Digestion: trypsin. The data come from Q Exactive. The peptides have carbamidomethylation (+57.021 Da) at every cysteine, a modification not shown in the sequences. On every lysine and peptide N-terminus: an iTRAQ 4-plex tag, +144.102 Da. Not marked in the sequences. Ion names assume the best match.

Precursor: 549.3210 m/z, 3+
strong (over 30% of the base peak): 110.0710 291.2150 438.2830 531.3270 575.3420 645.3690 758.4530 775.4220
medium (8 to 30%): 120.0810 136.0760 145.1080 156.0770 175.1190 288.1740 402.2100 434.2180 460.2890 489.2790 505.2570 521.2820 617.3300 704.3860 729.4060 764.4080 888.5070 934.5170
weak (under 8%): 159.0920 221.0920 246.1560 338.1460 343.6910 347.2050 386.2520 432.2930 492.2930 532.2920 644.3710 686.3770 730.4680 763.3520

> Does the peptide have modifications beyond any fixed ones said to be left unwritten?
No, there is none to report.

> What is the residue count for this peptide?
It has 12 residues.

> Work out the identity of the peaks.
ion	m/z
Imm-H	110.0710
Imm-F	120.0810
tag ion	145.1080
b1	246.1560
y3^2	288.1740
y1	291.2150
AEH internal	338.1460
y4-18^2	343.6910
b2	347.2050
a3	432.2930
y2	438.2830
b3	460.2890
y7-18^2	492.2930
b4	531.3270
y3	575.3420
b5	645.3690
y4-18	686.3770
y4	704.3860
b6	758.4530
y5	775.4220
y6	888.5070

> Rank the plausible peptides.
TTLANLIAEHFK (near certain, 99%)